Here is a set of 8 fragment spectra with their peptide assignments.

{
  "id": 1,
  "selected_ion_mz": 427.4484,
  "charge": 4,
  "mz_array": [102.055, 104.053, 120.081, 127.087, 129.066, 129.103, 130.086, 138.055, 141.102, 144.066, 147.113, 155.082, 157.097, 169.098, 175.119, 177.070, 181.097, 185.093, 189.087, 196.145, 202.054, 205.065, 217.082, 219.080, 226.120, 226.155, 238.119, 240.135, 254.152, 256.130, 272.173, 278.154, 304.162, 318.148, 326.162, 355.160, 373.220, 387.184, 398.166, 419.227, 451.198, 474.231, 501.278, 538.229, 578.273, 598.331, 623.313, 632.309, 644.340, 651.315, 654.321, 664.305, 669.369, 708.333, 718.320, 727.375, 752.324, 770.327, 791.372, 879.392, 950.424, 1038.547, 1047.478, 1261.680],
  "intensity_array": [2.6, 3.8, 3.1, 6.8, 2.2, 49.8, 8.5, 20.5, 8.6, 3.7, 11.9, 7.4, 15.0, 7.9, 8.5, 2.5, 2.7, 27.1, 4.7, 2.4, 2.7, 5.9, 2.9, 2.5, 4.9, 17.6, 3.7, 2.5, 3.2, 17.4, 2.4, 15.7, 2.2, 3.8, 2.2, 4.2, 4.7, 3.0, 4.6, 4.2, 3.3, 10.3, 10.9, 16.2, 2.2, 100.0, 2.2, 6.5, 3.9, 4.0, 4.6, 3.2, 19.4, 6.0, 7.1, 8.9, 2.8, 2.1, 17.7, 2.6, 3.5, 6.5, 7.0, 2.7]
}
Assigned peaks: 147.113 is y1 +K | 278.154 is y2 +M | 879.392 is y8 | 950.424 is y9 +A | 1047.478 is y10 +P | 219.080 is b2 +AM(ox) | 129.103 is y1-H2O | 130.086 is y1-NH3 | 632.309 is y5-H2O | 155.082 is b2-CH4SO | 102.055 is immonium E | 104.053 is immonium M
Assignment: AM(ox)DTPKPAGGDEKDMK
Estimated confidence: 0.90
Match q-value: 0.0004
Species: Homo sapiens

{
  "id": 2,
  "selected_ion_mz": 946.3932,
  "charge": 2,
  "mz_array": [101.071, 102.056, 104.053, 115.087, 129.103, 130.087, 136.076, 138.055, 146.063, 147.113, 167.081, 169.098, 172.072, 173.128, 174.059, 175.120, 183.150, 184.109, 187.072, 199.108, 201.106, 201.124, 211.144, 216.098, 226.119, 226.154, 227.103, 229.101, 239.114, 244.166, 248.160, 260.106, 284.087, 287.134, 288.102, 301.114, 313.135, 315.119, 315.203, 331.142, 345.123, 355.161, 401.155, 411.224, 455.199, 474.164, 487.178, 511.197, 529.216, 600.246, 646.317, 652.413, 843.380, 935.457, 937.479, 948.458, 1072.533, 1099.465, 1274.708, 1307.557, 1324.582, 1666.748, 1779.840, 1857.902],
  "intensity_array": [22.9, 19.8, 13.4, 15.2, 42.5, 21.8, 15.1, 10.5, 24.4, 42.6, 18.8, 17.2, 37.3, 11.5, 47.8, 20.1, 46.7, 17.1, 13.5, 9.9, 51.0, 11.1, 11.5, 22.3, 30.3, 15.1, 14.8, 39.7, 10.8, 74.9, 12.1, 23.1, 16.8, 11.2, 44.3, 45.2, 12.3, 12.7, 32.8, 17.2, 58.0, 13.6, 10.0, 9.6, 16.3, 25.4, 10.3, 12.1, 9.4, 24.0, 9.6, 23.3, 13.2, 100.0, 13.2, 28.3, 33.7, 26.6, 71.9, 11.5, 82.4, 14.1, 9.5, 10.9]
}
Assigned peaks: 147.113 is y1 +K | 244.166 is y2 +P | 315.203 is y3 +A | 646.317 is y6 +EMA | 1072.533 is y10 | 174.059 is b1 +(ac)-M | 288.102 is b2 +N | 345.123 is b3 +G | 474.164 is b4 +E | 129.103 is y1-H2O | 130.087 is y1-NH3 | 226.154 is y2-H2O | 146.063 is a1 | 260.106 is a2 | 301.114 is int(NGE) | 102.056 is immonium E | 104.053 is immonium M
Assignment: (ac)-MNGEADC(cam)PTDLEMAAPK
Estimated confidence: 0.99
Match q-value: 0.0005
Species: Homo sapiens

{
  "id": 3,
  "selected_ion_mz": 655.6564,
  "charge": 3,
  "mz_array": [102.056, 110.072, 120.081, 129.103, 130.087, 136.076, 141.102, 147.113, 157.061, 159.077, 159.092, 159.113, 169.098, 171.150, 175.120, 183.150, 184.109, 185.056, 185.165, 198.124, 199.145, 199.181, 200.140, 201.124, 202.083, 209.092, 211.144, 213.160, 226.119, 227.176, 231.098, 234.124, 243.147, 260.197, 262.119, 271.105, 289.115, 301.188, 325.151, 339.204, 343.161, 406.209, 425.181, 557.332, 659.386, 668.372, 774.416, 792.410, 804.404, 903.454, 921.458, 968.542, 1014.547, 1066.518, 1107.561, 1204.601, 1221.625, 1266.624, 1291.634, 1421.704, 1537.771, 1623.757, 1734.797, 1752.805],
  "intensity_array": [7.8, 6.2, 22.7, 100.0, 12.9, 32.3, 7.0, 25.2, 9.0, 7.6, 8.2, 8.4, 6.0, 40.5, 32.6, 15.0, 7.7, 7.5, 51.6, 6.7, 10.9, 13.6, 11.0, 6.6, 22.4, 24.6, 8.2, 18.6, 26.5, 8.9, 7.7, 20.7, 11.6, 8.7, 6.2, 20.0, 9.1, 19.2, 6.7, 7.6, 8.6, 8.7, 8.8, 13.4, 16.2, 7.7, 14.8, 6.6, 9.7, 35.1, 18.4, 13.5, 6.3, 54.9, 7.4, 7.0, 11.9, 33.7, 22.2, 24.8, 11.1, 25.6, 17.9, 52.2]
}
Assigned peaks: 175.120 is y1 +R | 1221.625 is y10 | 1421.704 is y12 +AE | 1623.757 is y14 +SD | 1752.805 is y15 +E | 213.160 is b2 +LV | 1204.601 is y10-NH3 | 1734.797 is y15-H2O | 185.165 is a2 | 102.056 is immonium E | 136.076 is immonium Y
Assignment: LVESDAEAEAVREVYER
Estimated confidence: 0.90
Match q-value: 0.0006
Species: Homo sapiens

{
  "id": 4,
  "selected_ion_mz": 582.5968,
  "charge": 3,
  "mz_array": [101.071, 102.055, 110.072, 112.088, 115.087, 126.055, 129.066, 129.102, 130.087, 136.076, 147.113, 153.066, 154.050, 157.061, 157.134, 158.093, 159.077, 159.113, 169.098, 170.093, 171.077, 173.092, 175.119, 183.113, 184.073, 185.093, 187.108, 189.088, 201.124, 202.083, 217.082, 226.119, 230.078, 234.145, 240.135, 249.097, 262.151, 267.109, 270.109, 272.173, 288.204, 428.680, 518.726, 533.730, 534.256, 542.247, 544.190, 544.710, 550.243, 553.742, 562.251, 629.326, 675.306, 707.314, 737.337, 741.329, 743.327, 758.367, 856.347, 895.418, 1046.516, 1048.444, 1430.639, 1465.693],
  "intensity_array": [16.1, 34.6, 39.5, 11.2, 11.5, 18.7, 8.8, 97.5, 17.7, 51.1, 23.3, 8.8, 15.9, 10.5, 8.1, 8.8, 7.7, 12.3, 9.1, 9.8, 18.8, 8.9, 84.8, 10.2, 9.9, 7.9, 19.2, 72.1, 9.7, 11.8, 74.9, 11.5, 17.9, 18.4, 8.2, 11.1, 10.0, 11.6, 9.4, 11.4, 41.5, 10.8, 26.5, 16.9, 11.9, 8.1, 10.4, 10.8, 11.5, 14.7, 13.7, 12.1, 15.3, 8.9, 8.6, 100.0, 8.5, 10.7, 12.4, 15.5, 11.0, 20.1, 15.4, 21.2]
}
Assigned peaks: 175.119 is y1 +R | 288.204 is y2 +I | 1430.639 is y11 | 217.082 is b2 +SE | 158.093 is y1-NH3 | 629.326 is y5-CH4SO | 675.306 is y5-H2O | 758.367 is y6-CH4SO | 707.314 is y11-NH3++ | 518.726 is b9-NH3++ | 189.088 is a2 | 102.055 is immonium E | 110.072 is immonium H | 112.088 is immonium R-NH3
Assignment: SEVNDKNHEM(ox)EEIR
Estimated confidence: 0.90
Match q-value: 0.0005
Species: Homo sapiens

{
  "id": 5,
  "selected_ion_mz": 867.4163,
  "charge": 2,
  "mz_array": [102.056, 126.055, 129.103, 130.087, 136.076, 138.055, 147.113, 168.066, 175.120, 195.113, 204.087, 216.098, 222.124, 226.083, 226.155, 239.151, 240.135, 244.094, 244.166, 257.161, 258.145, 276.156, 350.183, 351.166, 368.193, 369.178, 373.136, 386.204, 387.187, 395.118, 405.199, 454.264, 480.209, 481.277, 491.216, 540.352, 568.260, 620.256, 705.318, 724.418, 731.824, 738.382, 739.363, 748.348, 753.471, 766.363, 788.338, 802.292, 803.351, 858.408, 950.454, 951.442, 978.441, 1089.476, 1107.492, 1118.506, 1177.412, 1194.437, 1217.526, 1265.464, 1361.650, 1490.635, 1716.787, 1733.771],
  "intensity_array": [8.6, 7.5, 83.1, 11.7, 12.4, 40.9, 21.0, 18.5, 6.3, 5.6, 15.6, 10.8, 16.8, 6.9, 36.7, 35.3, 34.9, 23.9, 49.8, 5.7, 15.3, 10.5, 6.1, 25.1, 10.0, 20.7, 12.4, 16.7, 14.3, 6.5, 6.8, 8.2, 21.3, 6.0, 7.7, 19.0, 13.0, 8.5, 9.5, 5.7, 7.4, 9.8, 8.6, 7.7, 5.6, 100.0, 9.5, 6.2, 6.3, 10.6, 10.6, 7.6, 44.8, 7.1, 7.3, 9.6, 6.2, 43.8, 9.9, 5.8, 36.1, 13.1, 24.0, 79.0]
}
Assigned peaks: 147.113 is y1 +K | 276.156 is y2 +E | 405.199 is y3 +E | 568.260 is y4 +Y | 766.363 is y6 +PT | 978.441 is y8 +PD | 1107.492 is y9 +E | 257.161 is b2 +QK | 386.204 is b3 +E | 129.103 is y1-H2O | 130.087 is y1-NH3 | 258.145 is y2-H2O | 387.187 is y3-H2O | 748.348 is y6-H2O | 1089.476 is y9-H2O | 1217.526 is y10-H2O | 239.151 is b2-H2O | 240.135 is b2-NH3 | 368.193 is b3-H2O | 369.178 is b3-NH3 | 481.277 is b4-H2O | 738.382 is b6-H2O | 739.363 is b6-NH3 | 950.454 is b8-H2O | 951.442 is b8-NH3 | 858.408 is parent-H2O++ | 491.216 is int(PTYE) | 620.256 is int(PTYEE) | 102.056 is immonium E | 136.076 is immonium Y
Assignment: QKEIQEPDPTYEEK
Estimated confidence: 0.99
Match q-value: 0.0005
Species: Homo sapiens

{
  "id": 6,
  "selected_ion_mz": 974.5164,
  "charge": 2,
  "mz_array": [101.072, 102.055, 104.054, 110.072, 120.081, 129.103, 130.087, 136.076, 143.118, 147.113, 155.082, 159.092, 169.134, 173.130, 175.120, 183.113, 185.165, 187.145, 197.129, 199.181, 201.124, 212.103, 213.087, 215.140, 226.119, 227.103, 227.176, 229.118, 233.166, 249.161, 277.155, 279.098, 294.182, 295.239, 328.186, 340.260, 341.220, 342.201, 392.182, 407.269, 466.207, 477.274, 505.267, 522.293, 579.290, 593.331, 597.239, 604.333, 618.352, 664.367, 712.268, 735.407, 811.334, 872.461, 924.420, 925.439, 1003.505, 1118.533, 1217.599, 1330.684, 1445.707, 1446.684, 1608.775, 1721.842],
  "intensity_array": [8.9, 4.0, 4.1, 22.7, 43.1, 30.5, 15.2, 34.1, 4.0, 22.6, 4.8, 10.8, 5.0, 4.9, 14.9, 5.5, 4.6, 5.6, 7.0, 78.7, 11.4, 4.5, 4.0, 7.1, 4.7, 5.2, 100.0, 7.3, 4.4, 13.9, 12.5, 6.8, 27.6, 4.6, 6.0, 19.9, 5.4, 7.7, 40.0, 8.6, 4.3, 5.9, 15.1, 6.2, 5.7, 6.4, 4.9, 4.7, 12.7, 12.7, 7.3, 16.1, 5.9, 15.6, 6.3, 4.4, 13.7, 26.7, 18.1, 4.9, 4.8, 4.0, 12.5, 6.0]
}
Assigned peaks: 147.113 is y1 +K | 294.182 is y2 +F | 407.269 is y3 +I | 522.293 is y4 +D | 593.331 is y5 +A | 664.367 is y6 +A | 735.407 is y7 +A | 872.461 is y8 +H | 1003.505 is y9 +M | 1118.533 is y10 +D | 1217.599 is y11 +V | 1330.684 is y12 +I | 1445.707 is y13 +D | 1608.775 is y14 +Y | 227.176 is b2 +LI | 340.260 is b3 +I | 618.352 is b5 +YD | 129.103 is y1-H2O | 130.087 is y1-NH3 | 277.155 is y2-NH3 | 505.267 is y4-NH3 | 199.181 is a2 | 201.124 is int(DI-CO) | 229.118 is int(DI) | 279.098 is int(YD) | 328.186 is int(DIV) | 392.182 is int(IYD) | 104.054 is immonium M | 110.072 is immonium H | 120.081 is immonium F | 136.076 is immonium Y
Assignment: LIIYDIVDMHAAADIFK
Estimated confidence: 0.99
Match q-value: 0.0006
Species: Homo sapiens

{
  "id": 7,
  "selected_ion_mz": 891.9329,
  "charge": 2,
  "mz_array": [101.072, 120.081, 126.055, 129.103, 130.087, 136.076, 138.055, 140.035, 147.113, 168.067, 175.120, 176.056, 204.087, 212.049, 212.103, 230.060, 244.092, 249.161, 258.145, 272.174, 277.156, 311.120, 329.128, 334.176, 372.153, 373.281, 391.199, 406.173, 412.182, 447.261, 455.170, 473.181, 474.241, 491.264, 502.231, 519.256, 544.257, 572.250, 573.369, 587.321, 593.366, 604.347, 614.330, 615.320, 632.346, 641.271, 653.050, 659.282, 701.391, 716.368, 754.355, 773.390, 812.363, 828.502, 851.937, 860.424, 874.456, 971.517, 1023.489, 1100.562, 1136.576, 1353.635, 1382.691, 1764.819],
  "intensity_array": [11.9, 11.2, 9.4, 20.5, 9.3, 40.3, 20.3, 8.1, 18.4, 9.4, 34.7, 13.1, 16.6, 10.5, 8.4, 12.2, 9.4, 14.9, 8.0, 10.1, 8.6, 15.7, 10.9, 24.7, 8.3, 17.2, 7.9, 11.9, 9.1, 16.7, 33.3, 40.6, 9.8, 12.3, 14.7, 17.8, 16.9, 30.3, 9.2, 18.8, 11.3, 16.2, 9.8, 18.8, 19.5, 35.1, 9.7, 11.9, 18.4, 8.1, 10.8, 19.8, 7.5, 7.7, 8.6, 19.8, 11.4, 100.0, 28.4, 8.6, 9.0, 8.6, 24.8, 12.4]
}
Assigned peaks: 175.120 is y1 +R | 573.369 is y5 | 874.456 is y8 +GED | 971.517 is y9 +P | 1100.562 is y10 +E | 1382.691 is y14 | 812.363 is b11
Assignment: GGGATGPGGAEPGEDTALLR
Estimated confidence: 0.90
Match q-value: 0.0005
Species: Homo sapiens

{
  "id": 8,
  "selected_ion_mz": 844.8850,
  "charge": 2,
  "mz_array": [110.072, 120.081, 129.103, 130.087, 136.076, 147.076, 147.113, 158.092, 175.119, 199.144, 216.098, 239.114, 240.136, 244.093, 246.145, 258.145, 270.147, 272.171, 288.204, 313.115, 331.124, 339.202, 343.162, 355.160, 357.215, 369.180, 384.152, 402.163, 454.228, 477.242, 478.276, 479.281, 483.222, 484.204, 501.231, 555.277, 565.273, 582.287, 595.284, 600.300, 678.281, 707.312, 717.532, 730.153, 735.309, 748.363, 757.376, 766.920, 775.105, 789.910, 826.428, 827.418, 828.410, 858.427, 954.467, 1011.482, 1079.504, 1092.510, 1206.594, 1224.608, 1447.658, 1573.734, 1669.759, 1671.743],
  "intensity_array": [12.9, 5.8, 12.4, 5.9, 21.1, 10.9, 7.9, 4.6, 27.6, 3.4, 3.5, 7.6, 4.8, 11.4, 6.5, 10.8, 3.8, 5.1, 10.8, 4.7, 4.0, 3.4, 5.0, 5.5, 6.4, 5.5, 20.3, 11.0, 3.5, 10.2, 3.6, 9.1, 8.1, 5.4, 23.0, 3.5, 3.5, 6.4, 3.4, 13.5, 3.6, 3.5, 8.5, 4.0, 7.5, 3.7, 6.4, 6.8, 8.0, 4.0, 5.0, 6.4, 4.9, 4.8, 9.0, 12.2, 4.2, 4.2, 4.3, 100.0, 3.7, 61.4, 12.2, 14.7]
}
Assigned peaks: 175.119 is y1 +R | 477.242 is y4 +SQS | 954.467 is y9 | 1011.482 is y10 +G | 1224.608 is y12 +GR | 1573.734 is y15 +SFD | 678.281 is b6 | 735.309 is b7 +G | 158.092 is y1-NH3 | 1206.594 is y12-H2O | 707.312 is a7 | 120.081 is immonium F
Assignment: DSFDGRGPPGPESQSR
Estimated confidence: 0.90
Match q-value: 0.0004
Species: Homo sapiens

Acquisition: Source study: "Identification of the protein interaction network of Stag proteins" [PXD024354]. The sample derives from Homo sapiens. The study maps chromatin-bound STAG1 (SA1) interaction partners in HCT116 cells with and without acute auxin-induced RAD21 (cohesin) degradation. SA1 immunoprecipitations from untreated, auxin-treated, control siRNA and SA1 siRNA cells, plus IgG mock pulldowns, were compared by label-free quantification in three biological replicates. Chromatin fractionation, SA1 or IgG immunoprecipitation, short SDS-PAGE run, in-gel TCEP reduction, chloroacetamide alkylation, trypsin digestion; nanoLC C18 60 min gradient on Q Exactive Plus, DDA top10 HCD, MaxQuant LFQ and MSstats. Proteins were proteolysed with trypsin. Charge deconvolution was applied to those fragments whose charge was readable.